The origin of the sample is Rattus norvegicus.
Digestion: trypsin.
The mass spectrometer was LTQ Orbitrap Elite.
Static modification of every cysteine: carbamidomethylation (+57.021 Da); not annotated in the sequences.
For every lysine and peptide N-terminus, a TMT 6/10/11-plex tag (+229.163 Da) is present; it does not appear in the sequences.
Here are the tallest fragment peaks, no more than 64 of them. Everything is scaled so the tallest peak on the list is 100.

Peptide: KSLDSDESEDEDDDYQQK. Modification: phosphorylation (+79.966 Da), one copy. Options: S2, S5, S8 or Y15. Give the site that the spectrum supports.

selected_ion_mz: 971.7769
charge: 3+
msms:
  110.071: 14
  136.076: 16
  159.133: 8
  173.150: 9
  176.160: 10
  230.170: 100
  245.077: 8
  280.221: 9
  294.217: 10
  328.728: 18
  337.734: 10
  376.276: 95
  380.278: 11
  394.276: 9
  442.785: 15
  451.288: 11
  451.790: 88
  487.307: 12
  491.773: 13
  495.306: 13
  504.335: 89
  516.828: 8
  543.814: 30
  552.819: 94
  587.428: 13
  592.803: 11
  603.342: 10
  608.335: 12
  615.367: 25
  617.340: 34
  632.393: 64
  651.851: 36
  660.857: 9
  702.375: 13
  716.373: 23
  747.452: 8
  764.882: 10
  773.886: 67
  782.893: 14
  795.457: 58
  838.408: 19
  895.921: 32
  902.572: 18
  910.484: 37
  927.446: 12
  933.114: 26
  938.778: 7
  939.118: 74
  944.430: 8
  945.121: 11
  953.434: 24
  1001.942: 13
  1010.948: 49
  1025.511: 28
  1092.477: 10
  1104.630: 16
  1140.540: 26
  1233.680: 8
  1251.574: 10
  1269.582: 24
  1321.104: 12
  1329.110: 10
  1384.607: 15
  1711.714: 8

The site of modification is S8; the peptide is KSLDSDES[Phospho]EDEDDDYQQK. Ion evidence (b6^2 at 552.819, b7^2 at 617.340 and b6 at 1104.630) fits S8, not S5. A fit to b4^2 at 451.790, b6^2 at 552.819 and b7^2 at 617.340 is obtained with S8 and not with S2. Looking at y4 at 795.457, y5 at 910.484 and y6 at 1025.511, the match is with S8, not with Y15.

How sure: 99%
Annotation:
- imm. Y, 136.076
- whole tag, 230.170
- internal DE, 245.077
- b1^2, 294.217
- b2-H2O^2, 328.728
- b2^2, 337.734
- y1, 376.276
- b3^2, 394.276
- b4-H2O^2, 442.785
- b4^2, 451.790
- y2-NH3, 487.307
- b5^2, 495.306
- y2, 504.335
- b6-H2O^2, 543.814
- b6^2, 552.819
- b1, 587.428
- b7-H2O^2, 608.335
- y3-NH3, 615.367
- b7^2, 617.340
- y3, 632.393
- b8-H3PO4^2, 651.851
- b9-H3PO4^2, 716.373
- b10-H3PO4^2, 773.886
- y4, 795.457
- b11-H3PO4^2, 838.408
- b12-H3PO4^2, 895.921
- b4, 902.572
- y5, 910.484
- parent-H3PO4^3, 939.118
- b13-H3PO4^2, 953.434
- b14-H3PO4^2, 1010.948
- y6, 1025.511
- b15-H3PO4^2, 1092.477
- b6, 1104.630
- y7, 1140.540
- b7, 1233.680
- y8-H2O, 1251.574
- y8, 1269.582
- y9, 1384.607
- y12-H3PO4, 1711.714